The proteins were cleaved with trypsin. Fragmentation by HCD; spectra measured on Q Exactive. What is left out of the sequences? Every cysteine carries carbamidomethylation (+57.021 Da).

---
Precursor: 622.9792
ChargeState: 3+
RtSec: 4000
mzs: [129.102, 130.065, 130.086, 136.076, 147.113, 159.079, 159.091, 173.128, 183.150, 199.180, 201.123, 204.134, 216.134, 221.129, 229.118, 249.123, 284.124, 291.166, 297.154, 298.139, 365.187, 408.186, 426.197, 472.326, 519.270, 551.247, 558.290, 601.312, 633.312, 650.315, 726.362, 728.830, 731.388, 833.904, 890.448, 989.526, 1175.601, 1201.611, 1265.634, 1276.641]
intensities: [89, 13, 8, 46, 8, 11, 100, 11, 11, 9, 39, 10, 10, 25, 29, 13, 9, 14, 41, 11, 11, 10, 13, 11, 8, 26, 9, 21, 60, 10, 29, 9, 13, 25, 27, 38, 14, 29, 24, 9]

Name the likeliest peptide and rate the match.
EGGVTFTWVEK(gg)DISGK [0.99]

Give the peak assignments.
- y1, 147.113
- y2, 204.134
- y3, 291.166
- y5, 519.270
- y7, 890.448
- y8, 989.526
- y9, 1175.601
- y10, 1276.641
- y1-H2O, 129.102
- y1-NH3, 130.086
- b5-H2O, 426.197
- a2, 159.079
- K(gg)DIS internal, 558.290
- immonium W, 159.091

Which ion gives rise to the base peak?
The peak at m/z 159.091 is assigned to immonium W, which represents the immonium ion of tryptophan.

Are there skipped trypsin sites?
None were missed.

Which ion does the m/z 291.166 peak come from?
m/z 291.166 is due to y3, that is, the last 3 residues (SGK), charge 1+.

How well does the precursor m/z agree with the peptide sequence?
A theoretical m/z of 622.9793 puts the error at -0.1 ppm.